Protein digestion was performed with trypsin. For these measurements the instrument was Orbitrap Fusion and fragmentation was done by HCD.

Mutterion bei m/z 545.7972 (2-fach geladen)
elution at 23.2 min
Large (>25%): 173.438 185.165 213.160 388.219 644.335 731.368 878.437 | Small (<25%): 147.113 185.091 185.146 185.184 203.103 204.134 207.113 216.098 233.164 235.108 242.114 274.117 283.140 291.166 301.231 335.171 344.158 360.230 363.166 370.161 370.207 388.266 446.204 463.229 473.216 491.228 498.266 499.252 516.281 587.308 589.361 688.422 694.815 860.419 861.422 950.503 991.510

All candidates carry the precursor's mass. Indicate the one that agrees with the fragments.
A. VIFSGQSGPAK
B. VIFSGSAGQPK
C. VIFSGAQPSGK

The peptide is VIFSGAQPSGK (C). How many b and y ions match? 8 for A, 8 for B and 10 for C.

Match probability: 99%
Fragment assignments: 147.113 [y1]; 204.134 [y2]; 291.166 [y3]; 388.219 [y4]; 516.281 [y5]; 644.335 [y7]; 731.368 [y8]; 878.437 [y9]; 213.160 [b2]; 360.230 [b3]; 370.207 [y4-H2O]; 498.266 [y5-H2O]; 499.252 [y5-NH3]; 860.419 [y9-H2O]; 185.165 [a2]; 185.091 [internal PS]; 207.113 [internal FS-CO]; 216.098 [internal SGA]; 235.108 [internal FS]; 242.114 [internal PSG]; 344.158 [internal SGAQ]; 363.166 [internal FSGA]